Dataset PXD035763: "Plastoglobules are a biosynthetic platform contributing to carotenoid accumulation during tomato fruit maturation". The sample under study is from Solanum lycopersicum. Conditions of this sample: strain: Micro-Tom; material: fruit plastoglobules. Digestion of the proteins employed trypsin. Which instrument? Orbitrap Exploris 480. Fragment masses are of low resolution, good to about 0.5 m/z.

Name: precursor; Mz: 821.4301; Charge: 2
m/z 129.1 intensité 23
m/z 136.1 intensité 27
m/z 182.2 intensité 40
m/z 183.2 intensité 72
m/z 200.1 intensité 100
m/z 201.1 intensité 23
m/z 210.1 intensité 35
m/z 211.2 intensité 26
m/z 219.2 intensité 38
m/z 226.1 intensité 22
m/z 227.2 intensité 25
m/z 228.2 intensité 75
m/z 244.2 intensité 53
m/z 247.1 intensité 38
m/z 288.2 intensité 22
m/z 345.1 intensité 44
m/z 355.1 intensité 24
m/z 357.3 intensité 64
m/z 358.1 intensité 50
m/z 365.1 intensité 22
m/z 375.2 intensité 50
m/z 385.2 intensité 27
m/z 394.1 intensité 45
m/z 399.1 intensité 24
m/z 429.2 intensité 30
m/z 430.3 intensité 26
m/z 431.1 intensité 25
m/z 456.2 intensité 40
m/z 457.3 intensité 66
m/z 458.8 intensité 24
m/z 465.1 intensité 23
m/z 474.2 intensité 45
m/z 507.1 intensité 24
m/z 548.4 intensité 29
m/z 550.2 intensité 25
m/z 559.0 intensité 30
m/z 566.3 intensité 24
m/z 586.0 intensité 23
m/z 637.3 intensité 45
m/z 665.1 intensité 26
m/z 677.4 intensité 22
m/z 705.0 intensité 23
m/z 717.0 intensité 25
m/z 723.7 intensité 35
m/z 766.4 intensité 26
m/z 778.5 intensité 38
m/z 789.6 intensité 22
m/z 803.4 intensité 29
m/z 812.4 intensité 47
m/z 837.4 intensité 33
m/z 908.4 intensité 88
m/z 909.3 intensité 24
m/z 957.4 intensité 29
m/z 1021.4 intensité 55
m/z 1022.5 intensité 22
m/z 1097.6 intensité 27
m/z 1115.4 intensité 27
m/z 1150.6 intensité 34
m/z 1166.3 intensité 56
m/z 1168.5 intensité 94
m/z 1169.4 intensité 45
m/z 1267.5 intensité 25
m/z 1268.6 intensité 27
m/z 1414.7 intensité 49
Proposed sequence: QVFVFLAAEYETPK, 0.99
Modified residues: none
Calculated mass: 1640.8450 Da
Error: +0.4 ppm
Backbone bonds with an ion: 10 of 13
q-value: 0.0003
Precursor neutral mass: 1640.846 Da
Order not fixed by the main ion series: Q1-V2, Y10-E11, P13-K14
Annotated peaks: y1-H2O 129.1 | imm(Y) 136.1 | a2 200.1 | b2-H2O 210.1 | y2-H2O 226.1 | b2 228.2 | y2 244.2 | y3 345.1 | b3 375.2 | b4-H2O 456.2 | y4 or b4 474.2 | y5 637.3 | y6 766.4 | precursor-H2O²⁺ 812.4 | y7 837.4 | y8 908.4 | y8 isotope 909.3 | y9 1021.4 | y9 isotope 1022.5 | y10 1168.5 | y10 isotope 1169.4 | y11 1267.5 | y12 1414.7